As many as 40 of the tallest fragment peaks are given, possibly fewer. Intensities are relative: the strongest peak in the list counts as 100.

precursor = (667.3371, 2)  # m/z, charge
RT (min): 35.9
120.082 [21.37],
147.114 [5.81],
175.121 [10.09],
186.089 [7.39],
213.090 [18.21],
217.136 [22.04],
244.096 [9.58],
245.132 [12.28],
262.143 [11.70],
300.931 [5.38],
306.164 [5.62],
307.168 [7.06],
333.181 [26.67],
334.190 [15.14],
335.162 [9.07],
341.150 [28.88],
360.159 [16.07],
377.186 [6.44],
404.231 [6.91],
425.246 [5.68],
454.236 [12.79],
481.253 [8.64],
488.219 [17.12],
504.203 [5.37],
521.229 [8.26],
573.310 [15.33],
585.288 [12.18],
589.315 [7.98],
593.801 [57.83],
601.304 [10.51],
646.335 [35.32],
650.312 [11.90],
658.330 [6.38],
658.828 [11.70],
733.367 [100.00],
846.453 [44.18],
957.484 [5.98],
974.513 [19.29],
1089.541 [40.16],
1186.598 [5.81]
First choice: FPDQLSGGQTQR
Probability correct: 0.99
Mods: none
Molecular formula: C56H88N18O20
Calculated monoisotopic mass: 1332.6422 Da
Precursor mass error: +13.1 ppm
Bonds covered: 9 of 11
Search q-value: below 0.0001
Residues whose order the peaks leave open: G8-Q9, T10-Q11
Ion assignments: 175.12: y1+, 404.23: y3+, 589.32: y5+, 646.34: y6+, 733.37: y7+, 846.45: y8+, 974.51: y9+, 1089.54: y10+, 1186.60: y11+, 593.80: y11++, 245.13: b2+, 360.16: b3+, 488.22: b4+, 601.30: b5+, 957.48: y9-NH3+, 585.29: y11-NH3++, 217.14: a2+, 573.31: a5+, 658.33: p-H2O++, 658.83: p-NH3++, 186.09: GQ internal, 213.09: PD internal, 244.10: DQ internal, 341.15: PDQ internal, 454.24: PDQL internal, 120.08: imm F

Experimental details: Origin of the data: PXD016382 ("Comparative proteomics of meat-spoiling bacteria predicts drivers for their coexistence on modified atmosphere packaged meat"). Sample conditions: material: bacterial cells; medium: meat simulation medium; time: exponential growth phase. Enzyme: trypsin. The peptide ions were fragmented by HCD; the mass spectrometer was Q Exactive HF-X.